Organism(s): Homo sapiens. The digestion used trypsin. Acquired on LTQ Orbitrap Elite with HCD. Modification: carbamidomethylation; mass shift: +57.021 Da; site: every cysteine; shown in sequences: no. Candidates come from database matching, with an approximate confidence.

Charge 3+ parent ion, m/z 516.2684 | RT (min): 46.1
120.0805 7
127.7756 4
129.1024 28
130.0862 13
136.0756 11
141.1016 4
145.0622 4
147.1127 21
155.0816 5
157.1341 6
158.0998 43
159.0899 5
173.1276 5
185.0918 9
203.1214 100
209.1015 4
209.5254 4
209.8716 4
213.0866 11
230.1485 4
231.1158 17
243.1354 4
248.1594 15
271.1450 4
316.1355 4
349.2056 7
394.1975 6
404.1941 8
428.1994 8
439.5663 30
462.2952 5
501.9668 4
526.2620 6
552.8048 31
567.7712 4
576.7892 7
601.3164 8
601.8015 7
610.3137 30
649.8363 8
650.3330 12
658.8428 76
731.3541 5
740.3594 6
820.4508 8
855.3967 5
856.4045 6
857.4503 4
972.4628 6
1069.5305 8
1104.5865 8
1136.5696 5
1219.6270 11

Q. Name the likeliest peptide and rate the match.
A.
  MVPDGNLSRDLTTK - 99%

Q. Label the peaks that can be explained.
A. {"y1-H2O": 129.1024, "y1-NH3": 130.0862, "y1": 147.1127, "int. PD-CO": 185.0918, "a2": 203.1214, "int. PD": 213.0866, "y2-H2O": 230.1485, "b2": 231.1158, "y2": 248.1594, "y3": 349.2056, "y12(3+)": 439.5663, "y4": 462.2952, "y10(2+)": 552.8048, "y11-H2O(2+)": 601.3164, "y11-NH3(2+)": 601.8015, "y11(2+)": 610.3137, "y12-H2O(2+)": 649.8363, "b12(2+)": 650.3330, "y12(2+)": 658.8428, "y7": 820.4508, "y10": 1104.5865, "y11": 1219.6270}